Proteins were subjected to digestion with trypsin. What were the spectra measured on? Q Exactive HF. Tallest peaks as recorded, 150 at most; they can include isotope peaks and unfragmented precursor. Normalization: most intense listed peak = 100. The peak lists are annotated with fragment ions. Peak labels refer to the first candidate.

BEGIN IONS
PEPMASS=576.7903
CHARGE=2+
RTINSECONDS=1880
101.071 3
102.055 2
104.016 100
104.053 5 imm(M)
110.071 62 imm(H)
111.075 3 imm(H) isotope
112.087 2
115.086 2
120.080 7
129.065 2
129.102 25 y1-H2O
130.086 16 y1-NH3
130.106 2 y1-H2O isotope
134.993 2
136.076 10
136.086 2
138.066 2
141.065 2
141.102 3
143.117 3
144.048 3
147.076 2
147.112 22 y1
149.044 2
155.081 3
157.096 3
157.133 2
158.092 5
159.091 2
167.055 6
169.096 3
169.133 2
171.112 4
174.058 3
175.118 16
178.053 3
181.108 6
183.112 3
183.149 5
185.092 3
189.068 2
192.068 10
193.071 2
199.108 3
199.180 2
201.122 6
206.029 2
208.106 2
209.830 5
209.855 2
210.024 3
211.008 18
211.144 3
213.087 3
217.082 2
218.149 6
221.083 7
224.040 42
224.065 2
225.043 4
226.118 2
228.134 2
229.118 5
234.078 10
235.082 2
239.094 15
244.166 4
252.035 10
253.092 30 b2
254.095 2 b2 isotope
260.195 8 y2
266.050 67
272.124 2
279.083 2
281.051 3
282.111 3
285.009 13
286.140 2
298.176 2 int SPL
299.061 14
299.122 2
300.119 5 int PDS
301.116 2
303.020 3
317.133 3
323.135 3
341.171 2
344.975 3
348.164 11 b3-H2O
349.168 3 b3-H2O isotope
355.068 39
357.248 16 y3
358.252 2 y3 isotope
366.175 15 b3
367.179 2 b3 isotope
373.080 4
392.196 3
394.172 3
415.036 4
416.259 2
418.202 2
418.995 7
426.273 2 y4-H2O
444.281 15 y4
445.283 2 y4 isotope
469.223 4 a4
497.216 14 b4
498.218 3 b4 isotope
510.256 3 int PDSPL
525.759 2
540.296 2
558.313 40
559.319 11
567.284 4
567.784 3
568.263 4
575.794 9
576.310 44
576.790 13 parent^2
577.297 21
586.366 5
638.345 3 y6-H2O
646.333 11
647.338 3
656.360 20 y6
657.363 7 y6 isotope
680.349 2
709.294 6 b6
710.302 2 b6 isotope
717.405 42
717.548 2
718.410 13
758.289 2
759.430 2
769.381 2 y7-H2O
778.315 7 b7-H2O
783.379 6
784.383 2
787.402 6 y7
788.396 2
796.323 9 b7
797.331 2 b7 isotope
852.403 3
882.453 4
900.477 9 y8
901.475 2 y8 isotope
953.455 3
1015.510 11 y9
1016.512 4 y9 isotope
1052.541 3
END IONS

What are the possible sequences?
HDLMPDSPLK - almost certain, 99%

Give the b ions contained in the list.
b2, b3, b4, b6 and b7.

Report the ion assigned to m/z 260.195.
The peak at m/z 260.195 is the ion y2, which here means the last 2 residues (LK), charge 1+.